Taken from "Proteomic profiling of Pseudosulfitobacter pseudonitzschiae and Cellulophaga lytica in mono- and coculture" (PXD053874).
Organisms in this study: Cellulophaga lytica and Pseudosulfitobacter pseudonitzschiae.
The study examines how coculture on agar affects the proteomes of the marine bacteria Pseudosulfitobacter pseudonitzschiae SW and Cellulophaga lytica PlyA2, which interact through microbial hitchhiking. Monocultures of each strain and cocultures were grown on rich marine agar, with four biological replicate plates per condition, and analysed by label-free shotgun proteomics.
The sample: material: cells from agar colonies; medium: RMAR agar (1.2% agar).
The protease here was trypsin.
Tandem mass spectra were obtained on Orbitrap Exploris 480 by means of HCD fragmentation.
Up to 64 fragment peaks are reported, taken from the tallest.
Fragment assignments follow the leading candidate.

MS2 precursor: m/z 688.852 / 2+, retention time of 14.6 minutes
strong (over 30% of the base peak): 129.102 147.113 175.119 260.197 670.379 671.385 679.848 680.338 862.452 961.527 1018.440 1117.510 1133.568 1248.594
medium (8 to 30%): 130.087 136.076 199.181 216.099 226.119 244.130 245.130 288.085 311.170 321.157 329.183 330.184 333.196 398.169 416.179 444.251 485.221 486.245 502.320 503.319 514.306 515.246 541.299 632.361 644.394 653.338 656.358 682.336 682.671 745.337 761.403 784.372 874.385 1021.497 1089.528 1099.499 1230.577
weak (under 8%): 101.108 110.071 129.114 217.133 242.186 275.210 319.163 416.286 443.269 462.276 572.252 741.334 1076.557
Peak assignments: 101.108 a1, 129.102 y1-H2O, 130.087 y1-NH3, 147.113 y1, 226.119 b2-H2O, 242.186 y2-H2O, 244.130 b2, 260.197 y2, 288.085 internal DGD, 398.169 b4-H2O, 416.179 b4, 416.286 y4, 503.319 y5, 515.246 b5, 632.361 y6, 679.848 precursor-H2O^2, 680.338 precursor-NH3^2, 745.337 b7, 761.403 y7, 862.452 y8, 874.385 b8, 961.527 y9, 1018.440 b10, 1076.557 y10, 1099.499 b11-H2O, 1117.510 b11, 1133.568 y11, 1230.577 b12, 1248.594 y12
Candidates:
#1 KDGDVTEESGVLK - 99%
Modified residues: none | Intensity explained: 63% | Backbone bonds with an ion: 12 of 12 | Protein match: Peptidoglycan-binding lysin domain protein (Celly_0179, F0RGI9) | Residues: 20-32 | Protein's organism: Cellulophaga lytica | Peptide ends: one end was not made by the enzyme